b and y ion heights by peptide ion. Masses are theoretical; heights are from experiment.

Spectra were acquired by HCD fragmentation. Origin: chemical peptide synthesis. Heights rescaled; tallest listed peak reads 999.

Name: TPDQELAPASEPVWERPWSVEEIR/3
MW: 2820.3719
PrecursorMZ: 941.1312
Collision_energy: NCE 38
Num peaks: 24
175.119 678 y1
199.108 237 b2
288.203 999 y2
314.135 315 b3
417.246 221 y3
442.193 398 b4
546.288 39 y4
571.236 303 b5
586.315 137 y9++
645.357 28 y5
684.320 79 b6
732.389 59 y6
743.875 68 y11++
841.936 455 y13++
906.457 29 y14++
918.468 41 y7
949.973 57 y15++
985.492 72 y16++
1015.521 400 y8
1034.018 851 y17++
1069.537 337 y18++
1126.079 158 y19++
1190.600 61 y20++
1650.765 36 b15

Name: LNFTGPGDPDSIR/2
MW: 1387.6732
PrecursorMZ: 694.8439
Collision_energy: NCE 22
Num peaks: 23
175.119 60 y1
228.134 519 b2
288.203 13 y2
375.203 298 b3
428.712 56 y8++
457.222 131 y9++
476.250 305 b4
507.746 78 y10++
533.272 226 b5
581.280 632 y11++
587.315 511 y5
638.302 124 y12++
687.346 14 b7
702.342 75 y6
759.363 48 y7
802.373 161 b8
856.416 862 y8
913.437 999 y9
1014.485 648 y10
1101.485 10 b11
1161.553 252 y11
1214.569 16 b12
1275.596 9 y12

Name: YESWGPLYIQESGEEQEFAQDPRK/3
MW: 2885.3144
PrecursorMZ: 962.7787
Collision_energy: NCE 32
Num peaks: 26
147.113 6 y1
293.113 279 b2
380.145 123 b3
400.267 999 y3
431.233 67 y7++
515.294 32 y4
623.246 7 b5
643.352 41 y5
714.389 93 y6
760.852 26 y13++
825.374 25 y14++
861.458 93 y7
889.403 42 y15++
945.945 64 y16++
990.500 62 y8
1027.477 51 y17++
1118.559 41 y9
1132.545 85 y19++
1161.056 104 y20++
1247.601 36 y10
1376.644 9 y11
1433.666 45 y12
1520.698 63 y13
1649.740 40 y14
1777.799 24 y15
1890.883 18 y16

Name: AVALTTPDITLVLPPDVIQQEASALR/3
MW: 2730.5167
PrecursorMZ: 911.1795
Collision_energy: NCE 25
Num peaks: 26
171.113 32 b2
175.119 30 y1
242.150 85 b3
288.203 13 y2
355.234 39 b4
359.240 15 y3
446.272 16 y4
456.282 36 b5
517.309 16 y5
557.329 33 b6
646.352 16 y6
663.854 12 y12++
712.381 999 y13++
768.923 77 y14++
769.409 73 b8
774.410 36 y7
882.493 16 b9
902.469 52 y8
983.541 22 b10
1015.553 32 y9
1096.625 37 b11
1195.693 53 b12
1308.777 32 b13
1326.701 65 y12
1423.754 286 y13
1536.838 28 y14

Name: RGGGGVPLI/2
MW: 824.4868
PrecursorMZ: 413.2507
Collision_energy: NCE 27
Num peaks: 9
132.102 152 y1
242.635 15 b6++
245.186 32 y2
291.161 82 b7++
342.239 131 y3
385.194 52 b5
484.263 999 b6
581.315 6 b7
694.399 284 b8

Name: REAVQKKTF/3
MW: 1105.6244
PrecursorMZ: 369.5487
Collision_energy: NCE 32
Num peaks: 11
166.086 168 y1
267.134 68 y2
286.151 335 b2
357.188 999 b3
395.229 156 y3
411.248 33 y7++
420.756 35 b7++
456.257 361 b4
523.324 106 y4
584.315 122 b5
712.410 130 b6

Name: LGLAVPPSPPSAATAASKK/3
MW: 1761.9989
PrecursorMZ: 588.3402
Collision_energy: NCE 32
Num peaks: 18
147.113 42 y1
171.113 40 b2
275.208 6 y2
284.197 93 b3
355.234 93 b4
362.240 7 y3
454.302 54 b5
514.790 149 y11++
558.306 22 y12++
605.362 15 y6
606.833 49 y13++
655.359 999 y14++
704.893 20 y15++
834.468 14 y9
931.521 35 y10
1028.573 50 y11
1115.605 16 y12
1212.658 23 y13

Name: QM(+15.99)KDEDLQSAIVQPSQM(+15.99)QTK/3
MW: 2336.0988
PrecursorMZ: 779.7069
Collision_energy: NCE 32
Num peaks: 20
147.113 54 y1
276.101 33 b2
376.219 33 y3
404.196 29 b3
418.203 112 y7++
502.721 30 b8++
523.254 72 y4
546.237 43 b9++
581.756 213 b10++
638.298 45 b11++
651.313 36 y5
738.345 91 y6
751.861 41 b13++
835.398 999 y7
876.377 44 b7
963.456 108 y8
1004.435 51 b8
1062.525 251 y9
1162.505 69 b10
1175.609 67 y10

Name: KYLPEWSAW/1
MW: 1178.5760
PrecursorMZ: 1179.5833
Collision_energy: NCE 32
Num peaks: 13
205.097 73 y1
276.134 142 y2
292.166 45 b2
363.166 33 y3
405.250 340 b3
502.302 30 b4
549.246 185 y4
631.345 223 b5
775.341 999 y6
817.424 359 b6
888.425 239 y7
904.456 266 b7
975.493 258 b8

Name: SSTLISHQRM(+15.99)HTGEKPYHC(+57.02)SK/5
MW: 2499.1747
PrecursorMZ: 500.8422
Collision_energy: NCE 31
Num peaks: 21
147.113 155 y1
175.071 580 b2
234.145 102 y2
266.121 51 y4++
394.175 163 y3
396.179 424 y6++
460.226 64 y7++
524.748 201 y8++
531.234 261 y4
549.589 56 y13+++
553.258 198 y9++
579.290 196 b10++
592.275 193 y14+++
603.782 138 y10++
637.962 247 y15+++
666.972 981 y16+++
672.312 156 y11++
694.298 188 y5
704.667 999 y17+++
742.362 279 y18+++
791.350 391 y6

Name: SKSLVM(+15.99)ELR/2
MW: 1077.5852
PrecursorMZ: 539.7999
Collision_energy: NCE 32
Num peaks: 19
175.119 105 y1
216.134 714 b2
288.203 240 y2
303.166 161 b3
332.178 21 y5++
388.720 6 y6++
416.250 65 b4
417.246 66 y3
432.236 7 y7++
496.284 161 y8++
515.319 43 b5
564.281 207 y4
662.354 6 b6
663.349 303 y5
776.433 231 y6
791.397 25 b7
863.466 999 y7
904.481 6 b8
991.560 3 y8

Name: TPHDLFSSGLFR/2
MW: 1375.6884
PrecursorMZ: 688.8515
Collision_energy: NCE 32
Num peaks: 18
175.119 68 y1
199.108 40 b2
322.187 17 y2
336.167 58 b3
435.271 6 y3
451.194 41 b4
564.278 24 b5
579.325 66 y5
589.801 999 y10++
638.328 121 y11++
666.357 200 y6
711.346 9 b6
813.425 312 y7
926.509 391 y8
1041.536 497 y9
1055.516 5 b10
1178.595 140 y10
1275.648 4 y11

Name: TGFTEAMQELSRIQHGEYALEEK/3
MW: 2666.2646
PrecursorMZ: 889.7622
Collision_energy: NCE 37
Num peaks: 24
147.113 704 y1
159.076 833 b2
203.103 282 y3++
276.155 999 y2
306.145 968 b3
405.198 576 y3
407.193 361 b4
518.282 621 y4
536.235 188 b5
538.256 142 y9++
589.319 347 y5
752.383 411 y6
780.394 243 y13++
881.425 164 y7
901.458 300 y15++
938.447 597 y8
965.487 277 y16++
1031.007 259 y17++
1066.526 349 y18++
1075.502 364 b19++
1075.505 364 y9
1131.047 261 y19++
1132.044 191 b20++
1181.571 179 y20++

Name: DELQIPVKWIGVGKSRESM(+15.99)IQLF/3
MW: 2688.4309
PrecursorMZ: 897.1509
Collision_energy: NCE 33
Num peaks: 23
166.086 287 y1
245.077 999 b2
279.170 260 y2
358.161 571 b3
407.229 30 y3
486.219 569 b4
599.304 177 b5
640.356 23 b11++
689.890 23 b12++
734.385 19 y13++
948.014 32 y16++
997.548 41 y17++
1012.052 28 b18++
1039.524 26 y8
1046.075 174 y18++
1085.570 77 b19++
1102.617 49 y19++
1109.599 53 b9
1142.112 52 b20++
1206.141 97 b21++
1222.683 26 b10
1311.673 35 y11
1467.762 24 y13